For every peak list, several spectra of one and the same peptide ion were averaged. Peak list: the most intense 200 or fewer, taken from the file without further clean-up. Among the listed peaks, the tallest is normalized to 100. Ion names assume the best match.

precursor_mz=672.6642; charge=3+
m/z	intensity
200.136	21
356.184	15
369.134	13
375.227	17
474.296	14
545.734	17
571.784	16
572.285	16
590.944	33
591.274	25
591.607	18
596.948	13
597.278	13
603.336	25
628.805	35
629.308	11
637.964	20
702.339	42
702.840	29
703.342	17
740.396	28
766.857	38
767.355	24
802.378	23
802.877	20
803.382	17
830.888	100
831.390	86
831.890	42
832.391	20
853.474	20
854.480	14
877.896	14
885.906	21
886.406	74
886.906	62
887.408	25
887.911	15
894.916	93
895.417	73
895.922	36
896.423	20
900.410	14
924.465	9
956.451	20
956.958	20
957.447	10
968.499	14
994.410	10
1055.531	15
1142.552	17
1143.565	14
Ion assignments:
  200.136 a2
  356.184 b3
  375.227 y3
  474.296 y4
  571.784 y10++
  572.285 y10++ iso1
  596.948 y16+++
  597.278 y16+++ iso1
  603.336 y5
  628.805 y11++
  629.308 y11++ iso1
  702.339 y12++
  702.840 y12++ iso1
  703.342 y12++ iso2
  740.396 y6
  766.857 y13++
  767.355 y13++ iso1
  802.378 y14++
  802.877 y14++ iso1
  803.382 y14++ iso2
  830.888 y15++
  831.390 y15++ iso1
  831.890 y15++ iso2
  832.391 y15++ iso3
  853.474 y7
  854.480 y7 iso1
  885.906 y16-H2O++
  886.406 y16-NH3++
  886.906 y16-NH3++ iso1
  887.408 y16-NH3++ iso2
  887.911 y16-NH3++ iso3
  894.916 y16++
  895.417 y16++ iso1
  895.922 y16++ iso2
  896.423 y16++ iso3
  968.499 y8
  1055.531 y9
  1142.552 y10
  1143.565 y10 iso1
Sequence: NIQGAEFNSSDLHEVSLR
Confidence in the match: 99%
PTMs: none | Share of listed intensity explained: 84% | Protein: Alpha-copaene synthase (TPS8, Q29VN3) | Location: 75-92 | Stretches of unproven order: N1-I2, S16-R18

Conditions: Sample origin: Zea mays. Precursor fragmentation: CID.